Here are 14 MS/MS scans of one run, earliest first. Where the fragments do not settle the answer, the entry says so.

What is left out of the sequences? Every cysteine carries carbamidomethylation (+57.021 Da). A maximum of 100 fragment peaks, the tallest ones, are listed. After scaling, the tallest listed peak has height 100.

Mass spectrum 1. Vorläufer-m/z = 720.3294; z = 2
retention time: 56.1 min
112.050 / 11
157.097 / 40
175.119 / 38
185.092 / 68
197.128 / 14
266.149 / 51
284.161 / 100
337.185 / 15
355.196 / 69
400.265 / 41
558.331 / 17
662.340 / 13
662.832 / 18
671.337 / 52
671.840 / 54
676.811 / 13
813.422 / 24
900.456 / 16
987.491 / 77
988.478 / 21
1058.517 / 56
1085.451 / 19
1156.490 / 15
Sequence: SPVASSS(+79.97)ADASPKR [0.70]; or SPVASSSADAS(+79.97)PKR [0.20]; or SPVASS(+79.97)SADASPKR [0.05]
The peaks do not settle the modification site.
Peaks accounted for, assuming the first:
y1 175.119
y3 400.265
y5 558.331
y10 1085.451
y11 1156.490
y13(2+) 676.811
b2 185.092
b3 284.161
b4 355.196
y8-H3PO4 813.422
y9-H3PO4 900.456
y10-H3PO4 987.491
y11-H3PO4 1058.517
b3-H2O 266.149
b4-H2O 337.185
a2 157.097
prec-H3PO4(2+) 671.337
internal-PV 197.128
prec-H3PO4(2+) iso1 671.840

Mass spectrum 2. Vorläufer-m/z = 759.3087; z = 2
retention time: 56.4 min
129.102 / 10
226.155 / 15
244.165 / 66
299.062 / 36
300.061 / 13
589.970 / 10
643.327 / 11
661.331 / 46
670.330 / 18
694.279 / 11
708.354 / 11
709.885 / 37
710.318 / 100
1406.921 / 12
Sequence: VTCGPKT(+79.97)PEGS(+79.97)PK [0.70]; or VT(+79.97)CGPKTPEGS(+79.97)PK [0.20]
The peaks do not settle the modification site.
Peaks accounted for, assuming the first:
y2 244.165
y6 694.279
b6 643.327
y1-H2O 129.102
y2-H2O 226.155
prec-H3PO4(2+) 710.318

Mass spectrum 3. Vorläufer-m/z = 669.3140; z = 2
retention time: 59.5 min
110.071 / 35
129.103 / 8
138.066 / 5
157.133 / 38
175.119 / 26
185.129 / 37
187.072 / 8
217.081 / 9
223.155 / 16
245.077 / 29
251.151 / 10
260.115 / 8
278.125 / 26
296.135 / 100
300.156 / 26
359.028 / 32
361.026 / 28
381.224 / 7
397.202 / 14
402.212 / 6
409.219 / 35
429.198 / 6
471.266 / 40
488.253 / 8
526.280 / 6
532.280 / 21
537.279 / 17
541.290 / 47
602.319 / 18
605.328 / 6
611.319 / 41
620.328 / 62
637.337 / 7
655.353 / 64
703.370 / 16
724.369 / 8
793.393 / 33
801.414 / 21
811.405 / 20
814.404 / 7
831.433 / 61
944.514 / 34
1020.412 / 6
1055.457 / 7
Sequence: ASHIQTTVASS(+79.97)R [0.35]; or ASHIQTTVAS(+79.97)SR [0.30]; or ASHIQT(+79.97)TVASSR [0.25]; or ASHIQTT(+79.97)VASSR [0.10]
The peaks do not settle the modification site.
Peaks accounted for, assuming the first:
y1 175.119
b3 296.135
b4 409.219
b5 537.279
y4-H3PO4 402.212
y6-H3PO4 602.319
y7-H3PO4 703.370
y8-H3PO4 831.433
y9-H3PO4 944.514
y10-H3PO4(2+) 541.290
b3-H2O 278.125
a4 381.224
prec-H3PO4(2+) 620.328
internal-HI-CO 223.155
internal-HI 251.151
H immonium 110.071

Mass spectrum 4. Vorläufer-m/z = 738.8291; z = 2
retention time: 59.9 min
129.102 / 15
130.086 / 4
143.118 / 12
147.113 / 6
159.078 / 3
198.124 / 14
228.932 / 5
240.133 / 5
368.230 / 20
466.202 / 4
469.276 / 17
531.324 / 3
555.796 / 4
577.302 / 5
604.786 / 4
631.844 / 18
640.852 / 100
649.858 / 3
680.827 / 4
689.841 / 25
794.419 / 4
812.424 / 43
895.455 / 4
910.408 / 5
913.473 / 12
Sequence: GIS(+79.97)KTPS(+79.97)DRVEK [0.98]
Peaks accounted for:
y1 147.113
y4 531.324
y7 910.408
b4 466.202
y1-H2O 129.102
y1-NH3 130.086
y7-H3PO4 812.424
y8-H3PO4 913.473
y10-H3PO4(2+) 604.786
b3-H3PO4 240.133
b4-H3PO4 368.230
b5-H3PO4 469.276
a2 143.118
prec-H3PO4(2+) 689.841

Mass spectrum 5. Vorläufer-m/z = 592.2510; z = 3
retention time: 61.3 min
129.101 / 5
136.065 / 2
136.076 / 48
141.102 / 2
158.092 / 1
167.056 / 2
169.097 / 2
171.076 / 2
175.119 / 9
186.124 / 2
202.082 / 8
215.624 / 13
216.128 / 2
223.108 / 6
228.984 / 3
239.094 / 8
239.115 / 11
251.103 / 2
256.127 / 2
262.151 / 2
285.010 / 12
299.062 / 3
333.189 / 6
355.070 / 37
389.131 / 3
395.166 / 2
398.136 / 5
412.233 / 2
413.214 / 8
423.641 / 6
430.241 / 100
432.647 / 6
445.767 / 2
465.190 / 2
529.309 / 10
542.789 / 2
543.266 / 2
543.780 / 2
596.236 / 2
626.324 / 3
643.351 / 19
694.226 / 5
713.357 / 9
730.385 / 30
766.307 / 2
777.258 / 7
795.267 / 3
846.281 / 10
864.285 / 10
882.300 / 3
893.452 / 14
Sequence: THS(+79.97)SSNTSYSNVPASR [0.45]; or THSS(+79.97)SNTSYSNVPASR [0.35]; or THSSS(+79.97)NTSYSNVPASR [0.15]
The peaks do not settle the modification site.
Peaks accounted for, assuming the first:
y1 175.119
y2 262.151
y3 333.189
y4 430.241
y4(2+) 215.624
y5 529.309
y6 643.351
y7 730.385
y8 893.452
b2 239.115
b6 694.226
b7 795.267
b7(2+) 398.136
b8 882.300
y1-NH3 158.092
y4-H2O 412.233
y4-NH3 413.214
y6-NH3 626.324
y7-NH3 713.357
b4-H3PO4 395.166
b7-H2O 777.258
b7-H2O(2+) 389.131
b8-H2O 864.285
b8-H2O(2+) 432.647
internal-PA-CO 141.102
internal-PA 169.097
internal-SN 202.082
internal-SY-CO 223.108
internal-SY 251.103
internal-PAS 256.127
Y immonium 136.076

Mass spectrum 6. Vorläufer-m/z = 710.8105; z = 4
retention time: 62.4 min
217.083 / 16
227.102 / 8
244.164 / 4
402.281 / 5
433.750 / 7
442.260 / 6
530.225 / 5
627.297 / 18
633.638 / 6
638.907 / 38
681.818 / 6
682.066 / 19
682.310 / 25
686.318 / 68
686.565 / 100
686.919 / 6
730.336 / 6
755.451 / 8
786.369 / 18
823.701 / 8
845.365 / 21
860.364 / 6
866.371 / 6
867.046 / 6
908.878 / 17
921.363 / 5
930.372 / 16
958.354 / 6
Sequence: EREDTVDES(+79.97)KGEEEEDQGVRPAQK [0.90]
Peaks accounted for:
y7 755.451
y8(2+) 442.260
y14(2+) 786.369
b4 530.225
b6 730.336
b7 845.365
y8-NH3(2+) 433.750
b16-H3PO4(2+) 930.372
prec-H3PO4(4+) 686.318
prec-H3PO4(4+) iso1 686.565

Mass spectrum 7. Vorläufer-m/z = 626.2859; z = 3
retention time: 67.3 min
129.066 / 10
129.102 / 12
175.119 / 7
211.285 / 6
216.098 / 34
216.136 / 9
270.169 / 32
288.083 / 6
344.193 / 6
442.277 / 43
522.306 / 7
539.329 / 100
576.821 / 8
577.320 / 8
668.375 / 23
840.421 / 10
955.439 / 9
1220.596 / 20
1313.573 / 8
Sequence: TNSKQPS(+79.97)VDGDEPPAVR [0.85]; or TNS(+79.97)KQPSVDGDEPPAVR [0.15]
The peaks do not settle the modification site.
Peaks accounted for, assuming the first:
y1 175.119
y4 442.277
y5 539.329
y5(2+) 270.169
y6 668.375
y8 840.421
y9 955.439
b2 216.098
y5-NH3 522.306
y12-H3PO4 1220.596
internal-SK 216.136
internal-DGD 288.083
internal-SKQ 344.193

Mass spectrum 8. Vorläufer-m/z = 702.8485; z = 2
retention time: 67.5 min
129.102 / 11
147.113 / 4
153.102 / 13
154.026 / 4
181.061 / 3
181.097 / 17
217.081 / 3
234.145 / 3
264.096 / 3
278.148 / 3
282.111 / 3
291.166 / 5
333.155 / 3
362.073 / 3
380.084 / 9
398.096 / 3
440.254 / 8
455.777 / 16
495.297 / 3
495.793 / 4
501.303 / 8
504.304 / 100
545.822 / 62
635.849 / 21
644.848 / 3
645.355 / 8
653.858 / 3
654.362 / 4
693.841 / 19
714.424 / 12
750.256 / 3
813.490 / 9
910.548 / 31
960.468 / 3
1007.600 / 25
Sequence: EST(+79.97)PPVGRPLGSK [0.99]
Peaks accounted for:
y1 147.113
y2 234.145
y3 291.166
y5 501.303
y7 714.424
y8 813.490
y9 910.548
y9(2+) 455.777
y10 1007.600
y10(2+) 504.304
b2 217.081
b3 398.096
y1-H2O 129.102
y10-H2O(2+) 495.297
y10-NH3(2+) 495.793
y11-H3PO4(2+) 545.822
b3-H2O 380.084
prec-H3PO4(2+) 653.858
prec-H2O(2+) 693.841
prec-H3PO4(2+) iso1 654.362

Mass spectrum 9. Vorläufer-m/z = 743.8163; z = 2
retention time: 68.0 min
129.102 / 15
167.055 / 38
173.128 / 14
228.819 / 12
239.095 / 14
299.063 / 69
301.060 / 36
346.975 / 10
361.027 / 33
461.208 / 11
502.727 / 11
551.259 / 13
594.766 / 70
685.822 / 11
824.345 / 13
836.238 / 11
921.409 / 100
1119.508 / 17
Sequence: TVS(+79.97)PTPSADSMASR [0.80]; or something unlisted [0.20]
Peaks accounted for:
y5 551.259
y9 921.409
y9(2+) 461.208
y11 1119.508
y10-H2O(2+) 502.727
y12-H3PO4(2+) 594.766
a2 173.128

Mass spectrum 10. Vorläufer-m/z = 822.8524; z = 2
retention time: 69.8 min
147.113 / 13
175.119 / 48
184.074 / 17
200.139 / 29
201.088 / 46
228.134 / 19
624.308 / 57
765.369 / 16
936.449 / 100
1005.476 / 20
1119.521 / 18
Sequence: EALNNS(+79.97)PSQSSFQR [0.90]
Peaks accounted for:
y1 175.119
y5 624.308
y8 936.449
b2 201.088
y9-H3PO4 1005.476
y10-H3PO4 1119.521
internal-LN-CO 200.139
internal-LN 228.134

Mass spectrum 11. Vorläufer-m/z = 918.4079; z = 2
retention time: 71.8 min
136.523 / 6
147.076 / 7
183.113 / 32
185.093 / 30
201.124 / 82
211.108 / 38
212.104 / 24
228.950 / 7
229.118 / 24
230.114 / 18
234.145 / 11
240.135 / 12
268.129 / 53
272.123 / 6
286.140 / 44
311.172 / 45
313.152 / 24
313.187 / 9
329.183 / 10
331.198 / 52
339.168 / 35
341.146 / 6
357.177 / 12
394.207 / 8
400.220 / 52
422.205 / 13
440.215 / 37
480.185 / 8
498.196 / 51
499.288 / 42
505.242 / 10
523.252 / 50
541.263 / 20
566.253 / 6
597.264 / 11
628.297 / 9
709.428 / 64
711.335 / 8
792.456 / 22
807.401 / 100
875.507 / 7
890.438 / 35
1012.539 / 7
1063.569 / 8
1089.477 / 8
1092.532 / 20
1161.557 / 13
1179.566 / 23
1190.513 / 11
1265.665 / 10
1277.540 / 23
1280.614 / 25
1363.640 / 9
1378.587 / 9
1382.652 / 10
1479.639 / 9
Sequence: EVGATTSTTT(+79.97)PIVS(+79.97)PSK [0.90]; or EVGATTST(+79.97)TTPIVS(+79.97)PSK [0.05]
The peaks do not settle the modification site.
Peaks accounted for, assuming the first:
y2 234.145
y3 331.198
y4 498.196
y5 597.264
y7 807.401
y10 1190.513
y11 1277.540
y12 1378.587
y13 1479.639
b2 229.118
b3 286.140
b4 357.177
y3-H2O 313.187
y4-H3PO4 400.220
y4-H2O 480.185
y5-H3PO4 499.288
y7-H3PO4 709.428
y8-H3PO4 890.438
y10-H3PO4 1092.532
y11-H3PO4 1179.566
y12-H3PO4 1280.614
b2-H2O 211.108
b3-H2O 268.129
b4-H2O 339.168
b5-H2O 440.215
b6-H2O 541.263
b7-H2O 628.297
a2 201.124
a4 329.183
internal-PS 185.093
internal-GAT-H2O 212.104
internal-GAT 230.114

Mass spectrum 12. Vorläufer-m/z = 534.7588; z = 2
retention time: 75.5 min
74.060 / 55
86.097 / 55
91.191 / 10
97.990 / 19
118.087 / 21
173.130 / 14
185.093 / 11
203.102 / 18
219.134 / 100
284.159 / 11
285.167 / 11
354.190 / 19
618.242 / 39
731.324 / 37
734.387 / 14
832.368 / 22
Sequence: RQS(+79.97)PSLTTV [0.98]
Peaks accounted for:
y1 118.087
y2 219.134
b2 285.167
b3-H3PO4 354.190
b5-H2O 618.242
b6-H2O 731.324
b7-H2O 832.368
internal-PS 185.093
internal-TT 203.102
T immonium 74.060
L/I immonium 86.097

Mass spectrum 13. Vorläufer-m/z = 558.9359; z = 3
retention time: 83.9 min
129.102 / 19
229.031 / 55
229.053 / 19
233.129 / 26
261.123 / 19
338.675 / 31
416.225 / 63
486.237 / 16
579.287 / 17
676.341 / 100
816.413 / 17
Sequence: KKS(+79.97)FEEGLPYSPGR [0.90]
Peaks accounted for:
y4 416.225
y5 579.287
y6 676.341
y6(2+) 338.675
b2(2+) 129.102
internal-PY-CO 233.129
internal-PY 261.123

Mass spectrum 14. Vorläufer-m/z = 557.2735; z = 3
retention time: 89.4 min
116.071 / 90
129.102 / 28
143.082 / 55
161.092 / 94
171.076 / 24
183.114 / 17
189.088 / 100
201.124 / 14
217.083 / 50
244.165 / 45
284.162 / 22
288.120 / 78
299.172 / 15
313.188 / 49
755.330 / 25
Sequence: STLSEALNVDTKS(+79.97)PK [0.90]
Peaks accounted for:
y2 244.165
y6 755.330
b2 189.088
y1-H2O 129.102
y3-H3PO4 313.188
b2-H2O 171.076
b3-H2O 284.162
a2 161.092
internal-LS-H2O 183.114
internal-LS 201.124
internal-SE 217.083
internal-SEA 288.120
internal-ALN 299.172

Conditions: organism=Caenorhabditis elegans. Recorded for this sample: material: whole animals, neuronal proteins labelled by TurboID; genotype: pkc-1(nj3) loss of function; pan-neuronal TurboID; time: young adult; extract: streptavidin-enriched proteins, phosphopeptides. Digest: trypsin. Spectra from Q Exactive HF, fragmentation method HCD.